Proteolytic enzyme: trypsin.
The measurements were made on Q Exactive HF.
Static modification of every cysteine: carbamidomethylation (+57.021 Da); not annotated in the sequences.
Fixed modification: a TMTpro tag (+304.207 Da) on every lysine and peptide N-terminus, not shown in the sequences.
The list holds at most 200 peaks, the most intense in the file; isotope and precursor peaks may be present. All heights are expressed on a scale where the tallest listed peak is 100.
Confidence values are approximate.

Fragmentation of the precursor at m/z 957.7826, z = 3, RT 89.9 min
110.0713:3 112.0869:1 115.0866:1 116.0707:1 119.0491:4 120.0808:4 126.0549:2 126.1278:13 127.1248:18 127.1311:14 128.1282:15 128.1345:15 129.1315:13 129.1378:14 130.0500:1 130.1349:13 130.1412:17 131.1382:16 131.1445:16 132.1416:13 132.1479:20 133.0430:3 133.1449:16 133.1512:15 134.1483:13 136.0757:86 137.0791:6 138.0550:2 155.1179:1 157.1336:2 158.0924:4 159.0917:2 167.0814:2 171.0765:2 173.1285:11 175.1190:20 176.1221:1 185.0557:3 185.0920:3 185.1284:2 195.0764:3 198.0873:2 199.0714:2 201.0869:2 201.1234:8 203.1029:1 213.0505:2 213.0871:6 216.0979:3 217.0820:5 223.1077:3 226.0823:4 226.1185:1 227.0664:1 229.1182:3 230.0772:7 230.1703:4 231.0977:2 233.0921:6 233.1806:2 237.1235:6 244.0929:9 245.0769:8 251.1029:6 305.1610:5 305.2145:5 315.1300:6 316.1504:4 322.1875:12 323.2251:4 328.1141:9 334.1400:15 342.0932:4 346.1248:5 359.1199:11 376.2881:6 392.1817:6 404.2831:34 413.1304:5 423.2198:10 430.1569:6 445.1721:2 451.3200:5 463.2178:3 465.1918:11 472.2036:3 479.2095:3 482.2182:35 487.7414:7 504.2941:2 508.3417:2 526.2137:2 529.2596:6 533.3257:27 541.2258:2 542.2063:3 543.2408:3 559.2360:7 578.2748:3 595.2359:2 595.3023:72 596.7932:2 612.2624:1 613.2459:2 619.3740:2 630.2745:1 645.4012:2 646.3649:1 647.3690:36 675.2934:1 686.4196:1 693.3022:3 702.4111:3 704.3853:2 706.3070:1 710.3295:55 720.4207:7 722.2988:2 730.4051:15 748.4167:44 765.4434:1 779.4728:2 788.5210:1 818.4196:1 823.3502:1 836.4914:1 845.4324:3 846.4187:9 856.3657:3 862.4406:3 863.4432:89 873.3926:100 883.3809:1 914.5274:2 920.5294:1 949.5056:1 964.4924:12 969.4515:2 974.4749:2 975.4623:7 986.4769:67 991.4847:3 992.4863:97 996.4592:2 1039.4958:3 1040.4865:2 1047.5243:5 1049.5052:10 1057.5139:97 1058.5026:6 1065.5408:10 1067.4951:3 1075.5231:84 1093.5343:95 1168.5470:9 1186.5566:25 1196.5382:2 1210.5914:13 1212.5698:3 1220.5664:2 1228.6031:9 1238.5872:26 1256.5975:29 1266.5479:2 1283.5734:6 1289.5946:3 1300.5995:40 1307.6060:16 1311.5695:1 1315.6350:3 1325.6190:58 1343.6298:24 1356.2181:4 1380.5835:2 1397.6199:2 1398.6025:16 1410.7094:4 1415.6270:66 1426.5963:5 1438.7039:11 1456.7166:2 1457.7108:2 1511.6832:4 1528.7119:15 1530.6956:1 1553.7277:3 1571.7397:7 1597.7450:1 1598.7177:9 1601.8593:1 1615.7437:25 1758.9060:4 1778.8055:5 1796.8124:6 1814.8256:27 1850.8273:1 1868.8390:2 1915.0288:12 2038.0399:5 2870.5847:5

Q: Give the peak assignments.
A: 175.1190 -> y1; 322.1875 -> y2; 482.2182 -> y3; 595.3023 -> y4; 710.3295 -> y5; 873.3926 -> y6; 986.4769 -> y7; 1057.5139 -> y8; 529.2596 -> y8(2+); 1186.5566 -> y9; 1300.5995 -> y10; 1415.6270 -> y11; 1528.7119 -> y12; 1615.7437 -> y13; 1778.8055 -> y14; 404.2831 -> b1; 533.3257 -> b2; 647.3690 -> b3; 748.4167 -> b4; 863.4432 -> b5; 992.4863 -> b6; 1093.5343 -> b7; 1256.5975 -> b8; 1343.6298 -> b9; 1456.7166 -> b10; 1571.7397 -> b11; 1814.8256 -> b13; 158.0924 -> y1-17; 305.1610 -> y2-17; 465.1918 -> y3-17; 578.2748 -> y4-17; 693.3022 -> y5-17; 856.3657 -> y6-17; 969.4515 -> y7-17; 1039.4958 -> y8-18; 1040.4865 -> y8-17; 1168.5470 -> y9-18; 1283.5734 -> y10-17; 1397.6199 -> y11-18; 1398.6025 -> y11-17; 1511.6832 -> y12-17; 1597.7450 -> y13-18; 1598.7177 -> y13-17; 730.4051 -> b4-18; 845.4324 -> b5-18; 846.4187 -> b5-17; 974.4749 -> b6-18; 975.4623 -> b6-17; 1075.5231 -> b7-18; 1238.5872 -> b8-18; 1325.6190 -> b9-18; 1438.7039 -> b10-18; 1553.7277 -> b11-18; 1796.8124 -> b13-18; 1868.8390 -> b14-17; 376.2881 -> a1; 619.3740 -> a3; 720.4207 -> a4; 964.4924 -> a6; 1065.5408 -> a7; 1228.6031 -> a8; 1315.6350 -> a9; 157.1336 -> int AL-28; 173.1285 -> int SI-28; 185.1284 -> int AL; 198.0873 -> int NT-18; 199.0714 -> int TD-18; 201.0869 -> int EA; 201.1234 -> int SI; 203.1029 -> int ET-28; 213.0871 -> int ET-18; 216.0979 -> int NT; 217.0820 -> int TD; 223.1077 -> int YS-28; 226.0823 -> int EN-18; 227.0664 -> int DE-18; 229.1182 -> int ID; 230.0772 -> int DN; 231.0977 -> int ET; 233.0921 -> int YS-18; 244.0929 -> int EN; 245.0769 -> int DE; 251.1029 -> int YS; 315.1300 -> int NEA; 316.1504 -> int SID; 328.1141 -> int TDE-18; 346.1248 -> int TDE; 359.1199 -> int DNE; 392.1817 -> int LYD; 430.1569 -> int DNEA; 463.2178 -> int ALYD; 472.2036 -> int IDNE; 112.0869 -> R-17 immonium; 120.0808 -> F immonium; 133.0430 -> C(cam) immonium; 136.0757 -> Y immonium; 305.2145 -> intact tag; 126.1278 -> reporter; 127.1248 -> reporter; 127.1311 -> reporter; 128.1282 -> reporter; 128.1345 -> reporter; 129.1315 -> reporter; 129.1378 -> reporter; 130.1349 -> reporter; 130.1412 -> reporter; 131.1382 -> reporter; 131.1445 -> reporter; 132.1416 -> reporter; 132.1479 -> reporter; 133.1449 -> reporter; 133.1512 -> reporter; 134.1483 -> reporter; 137.0791 -> Y immonium isotope; 176.1221 -> y1 isotope; 1457.7108 -> b10 isotope

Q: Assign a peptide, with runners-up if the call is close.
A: VENTDETYSIDNEALYDICFR
Estimated probability: 0.99

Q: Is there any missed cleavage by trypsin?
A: No.